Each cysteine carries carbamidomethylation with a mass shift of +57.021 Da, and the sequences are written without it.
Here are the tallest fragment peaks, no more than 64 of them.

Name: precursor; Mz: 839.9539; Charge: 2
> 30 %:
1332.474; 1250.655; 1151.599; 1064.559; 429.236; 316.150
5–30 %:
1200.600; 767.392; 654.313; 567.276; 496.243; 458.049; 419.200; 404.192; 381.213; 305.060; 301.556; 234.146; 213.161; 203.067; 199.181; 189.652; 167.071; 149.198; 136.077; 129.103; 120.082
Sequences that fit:
* SDIIVSPSILSAN(deam)FSK	99%
Molecular formula: C75H123N17O26; Theoretical neutral mass: 1677.8825 Da; Bond coverage: 11 of 15; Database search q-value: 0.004
Explained peaks:
120.082: imm. F
129.103: y1-H2O
203.067: b2
213.161: internal IV
234.146: y2
316.150: b3
381.213: y3
429.236: b4
496.243: y4
567.276: y5
654.313: y6
767.392: y7
1064.559: y10
1151.599: y11
1250.655: y12

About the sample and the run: The proteins were cleaved with trypsin. Acquisition details: instrument Q Exactive HF, fragmentation HCD.